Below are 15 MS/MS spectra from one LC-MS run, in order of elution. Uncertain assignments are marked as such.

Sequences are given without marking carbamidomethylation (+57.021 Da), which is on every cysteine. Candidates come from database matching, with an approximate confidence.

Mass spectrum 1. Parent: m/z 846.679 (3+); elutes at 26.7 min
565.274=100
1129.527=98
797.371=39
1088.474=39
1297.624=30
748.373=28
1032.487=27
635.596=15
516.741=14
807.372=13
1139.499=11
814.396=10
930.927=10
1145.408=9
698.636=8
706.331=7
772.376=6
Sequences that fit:
1. YTGEEDGAGGHS[Phospho]PAPPQTEECLR (0.90)
Peaks accounted for: [(516.741, "y8++"), (565.274, "y9++"), (706.331, "y5"), (807.372, "y6"), (930.927, "y18-H3PO4++"), (1032.487, "y8"), (1088.474, "y21-H3PO4++"), (1129.527, "y9"), (1297.624, "y11")]

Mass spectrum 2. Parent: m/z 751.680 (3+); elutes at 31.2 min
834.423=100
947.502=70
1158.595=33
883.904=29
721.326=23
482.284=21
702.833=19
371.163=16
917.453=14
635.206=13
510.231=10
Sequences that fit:
1. ATSEVPGSQAS[Phospho]PNPVPGDGLHR (0.50)
2. ATSEVPGS[Phospho]QASPNPVPGDGLHR (0.10)
3. something else (0.40)
Peaks accounted for for the first candidate: [(371.163, "b4-H2O"), (482.284, "y4"), (834.423, "y17-H3PO4++"), (947.502, "y9"), (1158.595, "y11")]

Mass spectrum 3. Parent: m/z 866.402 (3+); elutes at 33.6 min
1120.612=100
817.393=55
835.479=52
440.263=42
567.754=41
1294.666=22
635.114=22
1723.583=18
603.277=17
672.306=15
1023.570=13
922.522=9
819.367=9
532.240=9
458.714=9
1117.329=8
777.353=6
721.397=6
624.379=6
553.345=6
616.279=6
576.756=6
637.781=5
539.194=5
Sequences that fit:
1. ASPGHS[Phospho]PHYFAASSPTSPNALPPAR (0.55)
2. AS[Phospho]PGHSPHYFAASSPTSPNALPPAR (0.40)
Peaks accounted for for the first candidate: [(440.263, "y4"), (458.714, "b9-H3PO4++"), (532.240, "b10-H3PO4++"), (553.345, "y5"), (567.754, "b11-H3PO4++"), (603.277, "b12-H3PO4++"), (616.279, "b7-H3PO4"), (624.379, "y6"), (721.397, "y7-NH3"), (835.479, "y8"), (922.522, "y9"), (1023.570, "y10"), (1120.612, "y11"), (1294.666, "y13")]

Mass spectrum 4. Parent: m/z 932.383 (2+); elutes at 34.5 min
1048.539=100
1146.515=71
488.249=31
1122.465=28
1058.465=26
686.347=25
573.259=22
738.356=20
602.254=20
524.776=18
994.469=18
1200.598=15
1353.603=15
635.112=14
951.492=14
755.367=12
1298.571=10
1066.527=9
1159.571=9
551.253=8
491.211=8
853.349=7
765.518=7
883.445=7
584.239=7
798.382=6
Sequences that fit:
1. FGS[Phospho]TGSTPPVS[Phospho]PTPSER (0.35)
2. FGST[Phospho]GSTPPVS[Phospho]PTPSER (0.25)
3. FGSTGST[Phospho]PPVS[Phospho]PTPSER (0.20)
4. FGSTGS[Phospho]TPPVS[Phospho]PTPSER (0.10)
Peaks accounted for for the first candidate: [(488.249, "y4"), (524.776, "y10-H3PO4++"), (686.347, "y6"), (755.367, "y7-H3PO4"), (853.349, "y7"), (951.492, "y9-H3PO4"), (1048.539, "y10-H3PO4"), (1146.515, "y10")]

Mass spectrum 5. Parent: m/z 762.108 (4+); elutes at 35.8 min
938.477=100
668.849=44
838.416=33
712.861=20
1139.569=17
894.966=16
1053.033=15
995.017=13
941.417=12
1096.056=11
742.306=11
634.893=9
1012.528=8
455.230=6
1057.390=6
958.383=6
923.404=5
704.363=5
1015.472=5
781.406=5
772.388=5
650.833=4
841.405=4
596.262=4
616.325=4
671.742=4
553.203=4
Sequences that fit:
1. TGS[Phospho]NISGASSDISLDEQYKHQLEETKK (0.45)
2. T[Phospho]GSNISGASSDISLDEQYKHQLEETKK (0.35)
3. TGSNIS[Phospho]GASSDISLDEQYKHQLEETKK (0.10)
Peaks accounted for for the first candidate: [(455.230, "b5-H3PO4"), (553.203, "b5"), (616.325, "y5-H2O"), (772.388, "y12-NH3++"), (838.416, "y13++"), (894.966, "y14++"), (938.477, "y15++"), (995.017, "y16++"), (1012.528, "y8"), (1057.390, "b11"), (1096.056, "y18++"), (1139.569, "y19++")]

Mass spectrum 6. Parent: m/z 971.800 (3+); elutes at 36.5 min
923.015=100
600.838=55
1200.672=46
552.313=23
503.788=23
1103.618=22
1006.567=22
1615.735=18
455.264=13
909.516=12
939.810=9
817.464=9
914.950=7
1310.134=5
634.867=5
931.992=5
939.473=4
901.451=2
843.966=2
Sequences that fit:
1. S[Phospho]KGSLEITESQSADAEPPPPPKPDLSR (0.25)
2. SKGS[Phospho]LEITESQSADAEPPPPPKPDLSR (0.10)
3. SKGSLEITES[Phospho]QSADAEPPPPPKPDLSR (0.10)
4. SKGSLEITESQS[Phospho]ADAEPPPPPKPDLSR (0.05)
5. something else (0.50)
Peaks accounted for for the first candidate: [(455.264, "y8++"), (503.788, "y9++"), (552.313, "y10++"), (600.838, "y11++"), (901.451, "y17++"), (909.516, "y8"), (1006.567, "y9"), (1103.618, "y10"), (1200.672, "y11"), (1615.735, "b16-H3PO4")]

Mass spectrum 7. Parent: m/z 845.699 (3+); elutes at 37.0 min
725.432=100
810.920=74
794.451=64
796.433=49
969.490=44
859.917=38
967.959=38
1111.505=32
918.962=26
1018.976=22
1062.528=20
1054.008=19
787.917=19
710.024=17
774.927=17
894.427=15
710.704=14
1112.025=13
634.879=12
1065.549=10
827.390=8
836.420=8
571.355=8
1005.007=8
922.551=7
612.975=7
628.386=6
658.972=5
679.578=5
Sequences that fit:
1. SQDATFS[Phospho]PGSEQAEKS[Phospho]PGPIVSR (0.90)
Peaks accounted for: [(571.355, "y5"), (628.386, "y6"), (725.432, "y7"), (794.451, "y8-H3PO4"), (810.920, "y16-H3PO4++"), (859.917, "y16++"), (894.427, "y17-H3PO4++"), (922.551, "y9-H3PO4"), (967.959, "y18-H3PO4++"), (1054.008, "y20-H3PO4++"), (1111.505, "y21-H3PO4++")]

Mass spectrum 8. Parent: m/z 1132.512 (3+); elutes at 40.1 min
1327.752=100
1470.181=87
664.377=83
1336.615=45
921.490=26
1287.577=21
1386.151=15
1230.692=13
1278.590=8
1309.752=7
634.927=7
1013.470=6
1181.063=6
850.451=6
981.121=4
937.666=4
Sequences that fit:
1. GTEAPAVVT[Phospho]EEEDDDEETAPPVIAPRPDHTK (0.50)
2. GTEAPAVVTEEEDDDEET[Phospho]APPVIAPRPDHTK (0.40)
Peaks accounted for for the first candidate: [(664.377, "y12++"), (850.451, "y7"), (921.490, "y8"), (1230.692, "y11"), (1309.752, "y12-H2O"), (1327.752, "y12"), (1336.615, "y24-H3PO4++"), (1386.151, "y25-H3PO4++"), (1470.181, "y27-H3PO4++")]

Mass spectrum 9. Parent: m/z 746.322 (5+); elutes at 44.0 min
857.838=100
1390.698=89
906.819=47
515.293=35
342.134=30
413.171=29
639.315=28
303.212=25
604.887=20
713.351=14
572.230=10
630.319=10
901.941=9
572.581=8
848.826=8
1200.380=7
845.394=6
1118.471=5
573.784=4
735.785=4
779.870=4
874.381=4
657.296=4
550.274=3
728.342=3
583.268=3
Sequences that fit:
1. MLPHAPGVQM[Oxidation]QAIPEDAIPEES[Phospho]GDEDEDDPDKR (0.80)
2. M[Oxidation]LPHAPGVQMQAIPEDAIPEES[Phospho]GDEDEDDPDKR (0.05)
Peaks accounted for for the first candidate: [(303.212, "y2"), (515.293, "y4"), (550.274, "b5"), (604.887, "y15+++"), (630.319, "y5"), (639.315, "b12++"), (857.838, "y15-H3PO4++"), (874.381, "y7"), (901.941, "b17++"), (906.819, "y15++"), (1118.471, "y9"), (1390.698, "b13")]

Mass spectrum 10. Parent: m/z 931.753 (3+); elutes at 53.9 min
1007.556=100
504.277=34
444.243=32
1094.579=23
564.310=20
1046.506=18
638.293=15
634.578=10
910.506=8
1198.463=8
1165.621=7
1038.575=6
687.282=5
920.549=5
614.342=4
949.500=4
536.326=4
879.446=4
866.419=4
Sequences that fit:
1. M[Oxidation]DS[Phospho]NIQGIENPGFEASPPAQGIPEAK (0.90)
Peaks accounted for: [(444.243, "y4"), (504.277, "y10++"), (564.310, "int. PPAQGI"), (614.342, "y6"), (687.282, "b6-H3PO4"), (910.506, "y9"), (1007.556, "y10"), (1094.579, "y11"), (1165.621, "y12"), (1198.463, "b10")]

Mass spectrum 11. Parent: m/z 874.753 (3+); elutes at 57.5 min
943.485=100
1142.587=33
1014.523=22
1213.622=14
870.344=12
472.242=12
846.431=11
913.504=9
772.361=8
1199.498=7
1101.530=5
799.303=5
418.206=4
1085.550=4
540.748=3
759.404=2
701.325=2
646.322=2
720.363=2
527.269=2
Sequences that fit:
1. SLEPPPGS[Phospho]PGEAPLAGAAPSLQDEVR (0.70)
2. S[Phospho]LEPPPGSPGEAPLAGAAPSLQDEVR (0.20)
Peaks accounted for for the first candidate: [(472.242, "y8++"), (646.322, "y5"), (759.404, "y6"), (846.431, "y7"), (943.485, "y8"), (1014.523, "y9"), (1085.550, "y10"), (1101.530, "b12-H3PO4"), (1142.587, "y11"), (1199.498, "b12"), (1213.622, "y12")]

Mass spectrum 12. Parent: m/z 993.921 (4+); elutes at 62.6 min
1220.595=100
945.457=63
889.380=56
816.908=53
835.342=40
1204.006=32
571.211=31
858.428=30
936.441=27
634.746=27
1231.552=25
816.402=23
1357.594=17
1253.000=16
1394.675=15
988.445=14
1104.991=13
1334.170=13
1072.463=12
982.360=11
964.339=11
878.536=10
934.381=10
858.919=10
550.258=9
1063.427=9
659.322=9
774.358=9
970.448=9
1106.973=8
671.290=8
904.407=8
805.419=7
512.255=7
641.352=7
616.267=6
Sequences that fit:
1. AGPTLTDENGDDLGLPPS[Phospho]PGDTSYYQDQVDDFHEAR (0.25)
2. AGPTLTDENGDDLGLPPSPGDTSY[Phospho]YQDQVDDFHEAR (0.15)
3. AGPTLTDENGDDLGLPPSPGDTS[Phospho]YYQDQVDDFHEAR (0.05)
4. something else (0.55)
Peaks accounted for for the first candidate: [(512.255, "y4"), (616.267, "y10++"), (659.322, "y5"), (671.290, "y11-H2O++"), (774.358, "y6"), (835.342, "y21+++"), (889.380, "y7"), (970.448, "y8-H2O"), (988.445, "y8"), (1063.427, "y28+++"), (1231.552, "y10")]

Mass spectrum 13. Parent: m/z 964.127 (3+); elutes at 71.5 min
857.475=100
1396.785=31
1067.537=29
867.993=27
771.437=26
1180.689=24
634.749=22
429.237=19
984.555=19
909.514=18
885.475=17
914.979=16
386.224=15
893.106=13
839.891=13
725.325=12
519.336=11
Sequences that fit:
1. SS[Phospho]GTASSVAFT[Phospho]PLQGLEIVNPQAAEKK (0.20)
2. SSGTAS[Phospho]SVAFT[Phospho]PLQGLEIVNPQAAEKK (0.20)
3. S[Phospho]SGTASSVAFT[Phospho]PLQGLEIVNPQAAEKK (0.15)
4. SSGTASS[Phospho]VAFT[Phospho]PLQGLEIVNPQAAEKK (0.15)
5. something else (0.30)
Peaks accounted for for the first candidate: [(386.224, "y7++"), (771.437, "y7"), (867.993, "y16++"), (885.475, "y8"), (909.514, "y17-H3PO4++"), (984.555, "y9"), (1067.537, "y19++"), (1396.785, "y13")]

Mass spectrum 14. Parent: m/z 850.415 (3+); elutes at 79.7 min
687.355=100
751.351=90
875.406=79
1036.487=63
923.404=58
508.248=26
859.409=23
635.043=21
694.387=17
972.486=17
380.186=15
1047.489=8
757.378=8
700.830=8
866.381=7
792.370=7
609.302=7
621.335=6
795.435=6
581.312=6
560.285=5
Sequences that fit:
1. IPS[Phospho]PIGFTPGPQQLLGDPFQGM[Oxidation]R (0.85)
2. something else (0.15)
Peaks accounted for: [(508.248, "int. PGPQQ"), (621.335, "int. PGPQQL"), (687.355, "y6-CH4SO"), (694.387, "b7-H3PO4"), (751.351, "y6"), (792.370, "b7"), (795.435, "b8-H3PO4"), (859.409, "y8-CH4SO"), (866.381, "y7"), (875.406, "b8-H2O"), (923.404, "y8"), (972.486, "y9-CH4SO"), (1036.487, "y9"), (1047.489, "b10")]

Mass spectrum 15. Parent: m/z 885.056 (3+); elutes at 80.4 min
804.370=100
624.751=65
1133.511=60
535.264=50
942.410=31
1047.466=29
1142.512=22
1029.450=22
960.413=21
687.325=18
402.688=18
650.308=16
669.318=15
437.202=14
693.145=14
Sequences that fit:
1. SESGGLGVSMVEYVLSSS[Phospho]PGDSCLR (0.70)
2. SESGGLGVSMVEYVLSS[Phospho]SPGDSCLR (0.10)
3. SESGGLGVSMVEYVLS[Phospho]SSPGDSCLR (0.05)
Peaks accounted for for the first candidate: [(402.688, "y7++"), (437.202, "y8-H3PO4++"), (535.264, "y4"), (669.318, "b8-H2O"), (687.325, "b8"), (804.370, "y7"), (960.413, "y9-H3PO4"), (1047.466, "y10-H3PO4"), (1133.511, "b12")]

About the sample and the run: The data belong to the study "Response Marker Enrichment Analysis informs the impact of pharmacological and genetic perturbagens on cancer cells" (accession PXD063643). The sample comes from Homo sapiens. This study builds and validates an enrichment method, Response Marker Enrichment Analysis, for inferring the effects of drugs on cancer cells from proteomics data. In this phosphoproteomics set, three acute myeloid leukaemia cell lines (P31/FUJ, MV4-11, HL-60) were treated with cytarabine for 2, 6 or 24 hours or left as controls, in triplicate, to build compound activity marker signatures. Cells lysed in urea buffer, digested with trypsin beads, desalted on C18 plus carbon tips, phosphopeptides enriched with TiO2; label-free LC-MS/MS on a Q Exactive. Conditions of this sample: strain: MV4-11; material: acute myeloid leukaemia cell line cells; health: acute myeloid leukaemia; treatment: cytarabine; dose: 2 µM; time: 6 h; extract: phosphopeptide enrichment (TiO2). The digest was prepared with trypsin. Instrument | Q Exactive.